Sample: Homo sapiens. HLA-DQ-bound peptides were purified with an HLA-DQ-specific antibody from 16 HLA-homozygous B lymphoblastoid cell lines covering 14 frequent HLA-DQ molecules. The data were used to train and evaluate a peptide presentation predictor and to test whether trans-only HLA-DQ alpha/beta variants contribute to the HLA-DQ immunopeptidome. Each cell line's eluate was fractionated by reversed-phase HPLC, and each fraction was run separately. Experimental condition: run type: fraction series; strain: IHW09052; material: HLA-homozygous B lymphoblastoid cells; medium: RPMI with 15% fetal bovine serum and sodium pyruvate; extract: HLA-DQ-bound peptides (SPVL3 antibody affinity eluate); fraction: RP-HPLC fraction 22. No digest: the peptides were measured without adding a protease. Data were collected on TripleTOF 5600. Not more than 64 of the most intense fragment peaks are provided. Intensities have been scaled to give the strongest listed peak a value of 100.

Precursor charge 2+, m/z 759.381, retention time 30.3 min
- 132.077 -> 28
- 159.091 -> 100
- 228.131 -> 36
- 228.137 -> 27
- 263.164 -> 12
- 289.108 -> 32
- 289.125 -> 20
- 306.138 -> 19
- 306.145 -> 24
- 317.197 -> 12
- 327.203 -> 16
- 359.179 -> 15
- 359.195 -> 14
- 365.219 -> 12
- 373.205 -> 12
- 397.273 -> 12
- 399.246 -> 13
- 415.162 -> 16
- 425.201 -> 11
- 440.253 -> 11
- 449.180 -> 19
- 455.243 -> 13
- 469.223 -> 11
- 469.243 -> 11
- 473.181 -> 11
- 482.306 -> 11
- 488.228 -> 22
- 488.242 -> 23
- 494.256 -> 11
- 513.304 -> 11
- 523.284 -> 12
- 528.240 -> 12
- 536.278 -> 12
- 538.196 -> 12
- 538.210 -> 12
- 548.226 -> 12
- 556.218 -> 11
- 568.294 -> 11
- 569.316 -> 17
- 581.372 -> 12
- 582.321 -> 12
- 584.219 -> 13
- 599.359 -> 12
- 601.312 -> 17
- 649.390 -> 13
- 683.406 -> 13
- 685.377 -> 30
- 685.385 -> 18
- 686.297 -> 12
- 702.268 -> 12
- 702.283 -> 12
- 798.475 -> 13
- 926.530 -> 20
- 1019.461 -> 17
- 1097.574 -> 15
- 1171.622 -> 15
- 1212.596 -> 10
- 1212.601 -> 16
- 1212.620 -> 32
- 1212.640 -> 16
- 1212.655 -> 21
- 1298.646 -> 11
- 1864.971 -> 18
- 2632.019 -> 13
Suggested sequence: AGVVSTGLIQNGDWT - high, 99%
Monoisotopic mass: 1516.7522 Da | Explained intensity: 26% | Bonds covered: 6 of 14 | Measured neutral mass: 1516.747 Da | Residues the ladder does not order: A1-V3, S5-L8, N11-D13, W14-T15
Fragment ions: 306.145: y2 | 228.137: b3 | 327.203: b4 | 685.385: b8 | 798.475: b9 | 926.530: b10 | 1212.620: b13 | 702.283: y6-H2O | 359.195: internal STGL | 473.181: internal NGDW | 159.091: W immonium